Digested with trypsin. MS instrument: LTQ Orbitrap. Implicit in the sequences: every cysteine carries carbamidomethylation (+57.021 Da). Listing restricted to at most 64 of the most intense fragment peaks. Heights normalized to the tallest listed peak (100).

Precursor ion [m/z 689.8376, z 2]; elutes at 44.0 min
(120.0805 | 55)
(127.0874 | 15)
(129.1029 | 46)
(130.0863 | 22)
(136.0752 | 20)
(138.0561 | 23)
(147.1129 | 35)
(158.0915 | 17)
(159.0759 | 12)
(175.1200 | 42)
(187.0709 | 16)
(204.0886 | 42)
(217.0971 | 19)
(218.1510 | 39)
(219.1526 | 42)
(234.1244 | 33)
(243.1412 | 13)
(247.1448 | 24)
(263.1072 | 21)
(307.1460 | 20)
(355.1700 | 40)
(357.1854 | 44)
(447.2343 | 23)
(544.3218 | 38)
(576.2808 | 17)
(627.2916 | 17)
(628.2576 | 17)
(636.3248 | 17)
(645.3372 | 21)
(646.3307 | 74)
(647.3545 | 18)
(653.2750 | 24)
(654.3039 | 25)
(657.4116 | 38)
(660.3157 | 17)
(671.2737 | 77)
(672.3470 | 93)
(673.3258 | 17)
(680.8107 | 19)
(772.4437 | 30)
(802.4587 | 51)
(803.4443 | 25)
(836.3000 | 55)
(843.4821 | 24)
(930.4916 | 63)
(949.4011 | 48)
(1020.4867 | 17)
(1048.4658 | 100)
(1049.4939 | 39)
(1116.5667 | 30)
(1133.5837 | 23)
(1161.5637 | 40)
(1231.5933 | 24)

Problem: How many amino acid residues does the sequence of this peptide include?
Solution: Residues: 13.

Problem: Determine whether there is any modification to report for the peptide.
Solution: No, there is none to report.

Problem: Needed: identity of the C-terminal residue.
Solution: Arginine, written R.

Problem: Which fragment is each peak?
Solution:
imm. F: 120.0805
y1-NH3: 158.0915
y1: 175.1200
b2: 263.1072
y5: 544.3218
y6: 657.4116
y7: 772.4437
y8: 843.4821
y9: 930.4916
y11: 1116.5667
y12: 1231.5933

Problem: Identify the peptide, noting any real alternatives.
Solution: FDGESADLGAIQR
Conf.: 0.90
Next best: none

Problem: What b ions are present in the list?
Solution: b2.